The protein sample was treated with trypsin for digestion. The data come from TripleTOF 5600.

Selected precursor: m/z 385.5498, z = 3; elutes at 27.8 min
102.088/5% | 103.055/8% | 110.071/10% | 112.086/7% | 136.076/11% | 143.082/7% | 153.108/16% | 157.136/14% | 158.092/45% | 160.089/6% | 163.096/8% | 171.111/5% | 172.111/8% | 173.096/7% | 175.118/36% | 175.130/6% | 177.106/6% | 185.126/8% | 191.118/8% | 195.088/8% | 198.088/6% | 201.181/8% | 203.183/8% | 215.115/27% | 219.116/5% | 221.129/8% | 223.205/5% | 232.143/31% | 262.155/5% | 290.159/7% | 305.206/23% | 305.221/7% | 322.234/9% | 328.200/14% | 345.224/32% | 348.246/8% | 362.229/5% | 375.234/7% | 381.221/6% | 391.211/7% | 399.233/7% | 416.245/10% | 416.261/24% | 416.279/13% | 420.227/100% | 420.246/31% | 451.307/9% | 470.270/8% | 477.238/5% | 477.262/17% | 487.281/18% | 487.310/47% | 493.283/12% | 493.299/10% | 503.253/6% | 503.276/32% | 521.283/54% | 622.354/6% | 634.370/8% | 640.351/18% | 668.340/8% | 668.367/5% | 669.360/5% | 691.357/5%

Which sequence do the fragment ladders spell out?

The precursor, m/z 385.5498 with charge state 3+, has neutral mass 1153.628 Da.

Reading from the C-terminal end, the y series starts at water plus a proton (19.018):
y1 175.118: +156.100 = R
y2 232.143: +57.025 = G
y3 345.224: +113.081 = L/I
y4 416.261: +71.037 = A
y6 634.370: +218.109 = a gap (could be A + F, in either order)
From the end of the y ladder to the whole peptide (MH+): 520.26 = a gap (could be D + T, or E + S, after taking off the terminal +304.21, in either order)

Reading from the N-terminal end, the b series starts at a proton (1.007):
b1 420.246: +419.239 = D with the terminal +304.21
b2 521.283: +101.037 = T
b3 668.367: +147.084 = F

Between the cleavages of b 668.367 and y 416.261, by the precursor mass: 71.01 = A

Matched to [+304.2054]-DTFAALGR, 1153.640 Da calc. The steps do not tell L from I, so the letters chosen there are not shown by the ladders.

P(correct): 0.99
Assignments: 175.118 y1, 232.143 y2, 345.224 y3, 416.261 y4, 634.370 y6, 420.246 b1, 521.283 b2, 668.367 b3, 158.092 y1-NH3, 215.115 y2-NH3, 328.200 y3-NH3, 399.233 y4-NH3, 470.270 y5-NH3, 503.276 b2-H2O, 493.299 a2, 640.351 a3, 143.082 int AA, 171.111 int LG, 112.086 R-NH3 immonium